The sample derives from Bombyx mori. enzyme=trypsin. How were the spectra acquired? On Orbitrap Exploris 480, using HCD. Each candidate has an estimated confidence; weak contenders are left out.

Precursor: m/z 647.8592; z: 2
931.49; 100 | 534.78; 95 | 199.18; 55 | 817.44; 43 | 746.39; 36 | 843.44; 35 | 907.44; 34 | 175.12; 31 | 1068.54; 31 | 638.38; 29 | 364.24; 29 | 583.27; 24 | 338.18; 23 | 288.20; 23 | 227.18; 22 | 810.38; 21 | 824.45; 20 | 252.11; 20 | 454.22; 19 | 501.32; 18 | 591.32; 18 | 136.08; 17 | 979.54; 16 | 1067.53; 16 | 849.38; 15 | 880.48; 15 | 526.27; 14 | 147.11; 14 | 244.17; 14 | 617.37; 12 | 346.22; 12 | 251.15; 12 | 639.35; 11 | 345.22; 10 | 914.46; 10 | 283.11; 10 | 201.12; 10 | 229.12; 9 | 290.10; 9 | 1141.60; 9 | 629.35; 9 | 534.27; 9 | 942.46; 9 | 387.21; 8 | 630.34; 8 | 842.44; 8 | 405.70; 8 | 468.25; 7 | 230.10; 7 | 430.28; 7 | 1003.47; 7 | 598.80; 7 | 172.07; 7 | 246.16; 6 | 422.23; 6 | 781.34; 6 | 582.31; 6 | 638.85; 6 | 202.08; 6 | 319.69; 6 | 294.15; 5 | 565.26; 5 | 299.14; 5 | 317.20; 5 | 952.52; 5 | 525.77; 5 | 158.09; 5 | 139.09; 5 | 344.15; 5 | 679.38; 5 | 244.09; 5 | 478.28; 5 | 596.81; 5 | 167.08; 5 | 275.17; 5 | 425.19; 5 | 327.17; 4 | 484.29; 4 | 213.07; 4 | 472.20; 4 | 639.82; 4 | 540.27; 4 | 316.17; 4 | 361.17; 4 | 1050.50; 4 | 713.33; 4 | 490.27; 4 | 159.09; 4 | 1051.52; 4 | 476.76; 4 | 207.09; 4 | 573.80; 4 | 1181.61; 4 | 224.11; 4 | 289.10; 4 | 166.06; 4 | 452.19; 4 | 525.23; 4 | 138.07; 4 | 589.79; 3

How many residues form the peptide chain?
Number of residues: 11.

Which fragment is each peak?
175.12 -> y1 | 288.20 -> y2 | 617.37 -> y5 | 817.44 -> y7 | 931.49 -> y8 | 1068.54 -> y9 | 534.78 -> y9++ | 591.32 -> y10++ | 227.18 -> b2 | 364.24 -> b3 | 478.28 -> b4 | 158.09 -> y1-NH3 | 914.46 -> y8-NH3 | 1051.52 -> y9-NH3 | 525.77 -> y9-H2O++ | 526.27 -> y9-NH3++ | 582.31 -> y10-H2O++ | 199.18 -> a2 | 638.85 -> parent-H2O++ | 639.35 -> parent-NH3++ | 201.12 -> int. SL | 224.11 -> int. HN-CO | 251.15 -> int. LH | 252.11 -> int. HN | 452.19 -> int. HNAE

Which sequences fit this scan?
ILHNAESLELR 99%
Another precursor seems to contribute: VEDQWHALAAR [z=2] - 229.12 -> b2 | 246.16 -> y2 | 317.20 -> y3 | 344.15 -> b3 | 430.28 -> y4 | 501.32 -> y5 | 638.38 -> y6 | 824.45 -> y7 | 952.52 -> y8 | 1050.50 -> b9